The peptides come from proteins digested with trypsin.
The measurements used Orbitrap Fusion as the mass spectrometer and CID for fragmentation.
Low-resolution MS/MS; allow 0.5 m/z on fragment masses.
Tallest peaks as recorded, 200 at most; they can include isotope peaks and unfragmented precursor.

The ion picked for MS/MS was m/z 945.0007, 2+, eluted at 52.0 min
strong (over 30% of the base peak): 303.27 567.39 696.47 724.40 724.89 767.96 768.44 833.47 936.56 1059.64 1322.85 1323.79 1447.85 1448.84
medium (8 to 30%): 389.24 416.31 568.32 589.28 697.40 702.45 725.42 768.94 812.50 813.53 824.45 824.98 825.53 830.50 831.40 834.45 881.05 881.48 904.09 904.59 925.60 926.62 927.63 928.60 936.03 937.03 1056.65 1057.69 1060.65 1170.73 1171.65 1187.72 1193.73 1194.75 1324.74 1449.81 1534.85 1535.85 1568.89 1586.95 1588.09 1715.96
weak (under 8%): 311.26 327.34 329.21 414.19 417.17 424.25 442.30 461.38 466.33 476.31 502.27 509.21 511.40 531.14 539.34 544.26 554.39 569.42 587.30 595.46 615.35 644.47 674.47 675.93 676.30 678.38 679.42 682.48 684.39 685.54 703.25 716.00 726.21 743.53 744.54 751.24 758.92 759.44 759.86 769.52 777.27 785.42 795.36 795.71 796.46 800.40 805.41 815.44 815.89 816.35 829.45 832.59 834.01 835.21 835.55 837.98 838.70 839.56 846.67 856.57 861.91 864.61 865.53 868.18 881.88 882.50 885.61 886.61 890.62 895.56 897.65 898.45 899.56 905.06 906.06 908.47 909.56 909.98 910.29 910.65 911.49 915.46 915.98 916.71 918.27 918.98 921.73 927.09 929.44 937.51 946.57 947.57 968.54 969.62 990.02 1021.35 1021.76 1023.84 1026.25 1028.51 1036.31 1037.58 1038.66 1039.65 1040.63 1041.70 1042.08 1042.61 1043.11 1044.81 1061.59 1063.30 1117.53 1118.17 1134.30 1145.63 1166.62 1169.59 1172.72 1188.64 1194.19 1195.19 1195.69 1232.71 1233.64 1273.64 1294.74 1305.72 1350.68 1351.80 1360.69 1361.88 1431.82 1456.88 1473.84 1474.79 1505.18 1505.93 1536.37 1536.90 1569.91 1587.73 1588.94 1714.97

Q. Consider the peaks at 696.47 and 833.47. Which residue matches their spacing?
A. The residue mass of histidine (H) is 137.06, which matches the gap of 137.00.

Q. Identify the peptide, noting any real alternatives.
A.
  AGLLSPYQILHEC(triox)LKR, probability 90%

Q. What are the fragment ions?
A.
  303.27 y_2
  327.34 a_4
  416.31 y_3
  417.17 y_3 M+1
  424.25 b_5-H2O
  442.30 b_5
  511.40 a_6
  539.34 b_6
  567.39 y_4
  568.32 y_4 M+1
  674.47 a_7
  678.38 y_5-H2O
  684.39 b_7-H2O
  685.54 b_7-H2O M+1
  696.47 y_5
  697.40 y_5 M+1
  702.45 b_7
  703.25 b_7 M+1
  724.40 y_11++
  767.96 y_12++
  812.50 b_8-H2O
  824.45 y_13++
  830.50 b_8
  831.40 b_8 M+1
  833.47 y_6
  881.05 y_14++
  925.60 b_9-H2O
  936.03 precursor-H2O++
  1038.66 b_10-H2O
  1042.61 y_8-NH3
  1056.65 b_10
  1057.69 b_10 M+1
  1059.64 y_8
  1060.65 y_8 M+1
  1170.73 y_9-NH3
  1171.65 y_9-NH3 M+1
  1187.72 y_9
  1188.64 y_9 M+1
  1193.73 b_11
  1305.72 b_12-NH3
  1322.85 b_12
  1323.79 b_12 M+1
  1350.68 y_10
  1351.80 y_10 M+1
  1447.85 y_11
  1448.84 y_11 M+1
  1473.84 b_13
  1474.79 b_13 M+1
  1534.85 y_12
  1535.85 y_12 M+1
  1568.89 b_14-H2O
  1586.95 b_14
  1714.97 b_15
  1715.96 b_15 M+1

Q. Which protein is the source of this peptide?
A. Microprocessor complex subunit DGCR8 (DGCR8, Q8WYQ5), residues 615 to 630.

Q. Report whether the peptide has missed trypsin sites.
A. 1 in total, after K15.